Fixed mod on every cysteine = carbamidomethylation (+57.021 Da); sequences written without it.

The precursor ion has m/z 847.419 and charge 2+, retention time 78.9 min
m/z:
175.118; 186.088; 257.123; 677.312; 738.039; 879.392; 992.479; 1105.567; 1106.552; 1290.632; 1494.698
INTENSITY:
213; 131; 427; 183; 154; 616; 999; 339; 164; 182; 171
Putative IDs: {"AQGFGQIIAMSSAAGER": 0.90}
Formula: C71H116N22O24S
Theoretical neutral mass: 1692.8254 Da
Matched intensity: 91%
Observed mass: 1692.823 Da
Stretches of unproven order: A1-Q2, G5-Q6, A9-M10, S11-E16
Annotation: 175.118 = y(1) | 186.088 = int(QG) | 257.123 = b(3) | 677.312 = y(7) | 879.392 = y(9) | 992.479 = y(10) | 1105.567 = y(11) | 1290.632 = y(13) | 1494.698 = y(15)

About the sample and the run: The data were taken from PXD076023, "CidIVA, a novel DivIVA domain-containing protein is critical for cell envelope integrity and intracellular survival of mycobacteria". Sample conditions: organism: Mycobacterium smegmatis; material: cell lysate immunoprecipitate; treatment: anti-FLAG pull-down; time: 12 h growth. Enzymatic digestion was performed using trypsin. Peptides were fragmented with HCD and the spectra were recorded on orbitrap.